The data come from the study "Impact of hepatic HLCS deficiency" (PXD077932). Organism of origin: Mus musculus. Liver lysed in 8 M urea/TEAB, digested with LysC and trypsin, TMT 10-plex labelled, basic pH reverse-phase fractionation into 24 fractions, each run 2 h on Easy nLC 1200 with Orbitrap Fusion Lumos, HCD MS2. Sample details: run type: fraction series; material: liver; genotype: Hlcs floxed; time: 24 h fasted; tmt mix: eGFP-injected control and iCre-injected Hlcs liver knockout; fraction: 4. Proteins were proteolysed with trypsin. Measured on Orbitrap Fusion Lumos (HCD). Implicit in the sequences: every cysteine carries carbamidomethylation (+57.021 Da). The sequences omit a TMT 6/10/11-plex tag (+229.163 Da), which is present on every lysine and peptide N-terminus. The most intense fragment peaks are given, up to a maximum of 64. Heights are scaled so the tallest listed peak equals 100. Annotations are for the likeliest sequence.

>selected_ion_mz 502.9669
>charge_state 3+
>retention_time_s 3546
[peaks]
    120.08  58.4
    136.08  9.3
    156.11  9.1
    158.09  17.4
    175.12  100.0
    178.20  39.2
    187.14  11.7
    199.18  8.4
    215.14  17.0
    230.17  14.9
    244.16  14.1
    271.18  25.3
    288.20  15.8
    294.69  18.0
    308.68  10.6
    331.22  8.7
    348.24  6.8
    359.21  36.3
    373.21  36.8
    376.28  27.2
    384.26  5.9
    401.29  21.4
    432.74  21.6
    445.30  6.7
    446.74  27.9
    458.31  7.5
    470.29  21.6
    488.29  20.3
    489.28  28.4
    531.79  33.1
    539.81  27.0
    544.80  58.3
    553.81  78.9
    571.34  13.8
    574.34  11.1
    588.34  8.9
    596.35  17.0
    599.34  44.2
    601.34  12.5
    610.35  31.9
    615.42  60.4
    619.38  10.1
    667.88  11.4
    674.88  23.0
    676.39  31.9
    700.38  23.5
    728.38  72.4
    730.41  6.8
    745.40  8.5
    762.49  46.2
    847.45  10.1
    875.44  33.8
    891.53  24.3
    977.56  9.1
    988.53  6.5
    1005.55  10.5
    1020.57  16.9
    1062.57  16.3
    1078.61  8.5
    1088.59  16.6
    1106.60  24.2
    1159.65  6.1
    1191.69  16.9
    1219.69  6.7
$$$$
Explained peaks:
y(1) +R: 175.12
y(2) +I: 288.20
y(3) +L: 401.29
y(5) +LT: 615.42
y(6) +F: 762.49
y(7) +E: 891.53
y(8) +E: 1020.57
b(1) +T: 331.22
b(2)(2+) +R: 244.16
b(3)(2+) +E: 308.68
b(4) +E: 745.40
b(4)(2+): 373.21
b(5)(2+) +F: 446.74
b(6) +L: 1005.55
b(7) +T: 1106.60
b(7)(2+): 553.81
b(8) +L: 1219.69
b(8)(2+): 610.35
y(1)-17: 158.09
y(2)-17: 271.18
y(3)-17: 384.26
y(9)-17: 1159.65
b(2)-17: 470.29
b(3)-17: 599.34
b(4)-17: 728.38
b(5)-17: 875.44
b(6)-17: 988.53
b(7)-18: 1088.59
b(7)-18(2+): 544.80
b(8)-18(2+): 601.34
a(6): 977.56
a(7): 1078.61
a(8): 1191.69
int LT-28: 187.14
int LT: 215.14
Imm-F: 120.08
cleaved tag: 230.17
Proposed peptide: TREEFLTLIR
Confidence: very high, 99%
Also possible: n/a
Modified residues: only the fixed ones
Calculated mass: 1505.8769 Da
Backbone bonds with an ion: 9 of 9
Protein: GTP cyclohydrolase 1 (Gch1, Q05915)
Protein positions: 231-240